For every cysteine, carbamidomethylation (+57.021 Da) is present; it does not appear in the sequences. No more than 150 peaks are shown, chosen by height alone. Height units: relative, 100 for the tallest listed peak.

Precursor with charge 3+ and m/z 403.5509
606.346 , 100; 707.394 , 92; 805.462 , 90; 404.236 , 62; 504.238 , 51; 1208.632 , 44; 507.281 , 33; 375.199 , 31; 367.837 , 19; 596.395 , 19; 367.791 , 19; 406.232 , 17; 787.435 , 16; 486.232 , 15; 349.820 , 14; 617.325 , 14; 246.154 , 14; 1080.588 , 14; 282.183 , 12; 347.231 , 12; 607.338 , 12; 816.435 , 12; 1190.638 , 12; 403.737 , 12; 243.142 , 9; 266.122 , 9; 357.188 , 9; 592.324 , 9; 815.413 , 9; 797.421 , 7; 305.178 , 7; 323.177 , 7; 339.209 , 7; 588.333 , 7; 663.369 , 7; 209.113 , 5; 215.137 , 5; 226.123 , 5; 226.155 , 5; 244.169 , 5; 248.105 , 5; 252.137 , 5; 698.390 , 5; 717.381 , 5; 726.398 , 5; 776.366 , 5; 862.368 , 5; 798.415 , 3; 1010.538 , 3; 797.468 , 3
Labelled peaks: y2 +AR 246.15; y3 +E 375.20; y4 +E 504.24; y5 +L 617.33; y7 +PT 815.41; y9 +HK 1080.59; b3 +AGH 266.12; b6 +KPT 592.32; y3-H2O 357.19; y4-H2O 486.23; y7-H2O 797.42; b8-H2O 816.44; precursor 1208.63
Proposed sequence: AGHKPTLEEAR [99%]
Calculated monoisotopic mass: 1207.6309 Da | Precursor mass error: -0.1 ppm | Intensity explained: 27% | Backbone bonds with an ion: 7 of 10 | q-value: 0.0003 | Observed mass: 1207.631 Da | Residues the ladder does not order: A1-G2, P5-T6, A10-R11

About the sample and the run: The sample derives from Oncorhynchus mykiss. Sample details: material: posterior intestinal mucosa; treatment: Yersinia ruckeri biotype 1 (CSF007-82) bath exposure; time: 3 days post exposure; extract: FASP tryptic digest. The digest was prepared with trypsin. The peptides were measured on TripleTOF 5600.